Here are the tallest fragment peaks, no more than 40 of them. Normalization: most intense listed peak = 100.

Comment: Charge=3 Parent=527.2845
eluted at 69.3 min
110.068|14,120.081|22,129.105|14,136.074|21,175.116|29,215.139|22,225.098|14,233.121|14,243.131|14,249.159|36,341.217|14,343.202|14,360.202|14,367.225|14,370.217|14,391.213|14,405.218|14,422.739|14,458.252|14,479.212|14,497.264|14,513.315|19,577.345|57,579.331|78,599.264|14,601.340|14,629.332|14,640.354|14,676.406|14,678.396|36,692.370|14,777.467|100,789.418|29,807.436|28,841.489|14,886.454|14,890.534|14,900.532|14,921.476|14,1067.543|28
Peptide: TINLAPYEVYQLR
ID confidence: very strong, 99%
Also possible: none
Theoretical neutral mass: 1578.8406 Da
Matched intensity: 32%
Bonds covered: 6 of 12
Order not fixed by the main ion series: T1-I2, N3-A5, P6-Y7, Y10-L12
Fragment matches: 175.116 y1, 579.331 y4, 678.396 y5, 807.436 y6, 1067.543 y8, 215.139 b2, 789.418 y6-H2O, 341.217 internal INL, 136.074 imm. Y

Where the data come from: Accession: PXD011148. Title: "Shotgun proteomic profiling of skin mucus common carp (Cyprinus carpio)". The material is from Cyprinus carpio. The enzyme used for digestion was trypsin. Acquired on TripleTOF 5600.